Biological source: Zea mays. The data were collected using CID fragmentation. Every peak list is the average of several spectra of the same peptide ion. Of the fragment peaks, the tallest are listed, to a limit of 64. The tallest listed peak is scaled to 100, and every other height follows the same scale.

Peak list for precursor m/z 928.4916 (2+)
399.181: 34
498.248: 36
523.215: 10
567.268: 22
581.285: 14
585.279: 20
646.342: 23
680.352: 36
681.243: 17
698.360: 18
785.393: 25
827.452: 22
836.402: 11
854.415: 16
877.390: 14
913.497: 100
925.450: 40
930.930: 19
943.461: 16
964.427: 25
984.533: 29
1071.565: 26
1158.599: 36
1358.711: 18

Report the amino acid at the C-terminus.
Lysine [K].

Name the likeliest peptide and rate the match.
DSPVVSLSSAPAVSQVNAK - 99%

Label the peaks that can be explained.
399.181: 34 b4
498.248: 36 b5
523.215: 10 ?
567.268: 22 b6-H2O
581.285: 14 ?
585.279: 20 b6
646.342: 23 y6
680.352: 36 b7-H2O
681.243: 17 ?
698.360: 18 b7
785.393: 25 b8
827.452: 22 y17^2
836.402: 11 ?
854.415: 16 b9-H2O
877.390: 14 ?
913.497: 100 y9
925.450: 40 b10-H2O
930.930: 19 ?
943.461: 16 b10
964.427: 25 ?
984.533: 29 y10
1071.565: 26 y11
1158.599: 36 y12
1358.711: 18 y14

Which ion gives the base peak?
m/z 913.497 is identified as y9, representing the last 9 residues (PAVSQVNAK), charge 1+.

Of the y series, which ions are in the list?
y6, y9, y10, y11, y12, y14 and y17.

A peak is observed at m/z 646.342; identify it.
Ion: y6. m/z: 646.342. Corresponds to the last 6 residues (SQVNAK), charge 1+.

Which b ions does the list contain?
b4, b5, b6, b7, b8 and b10.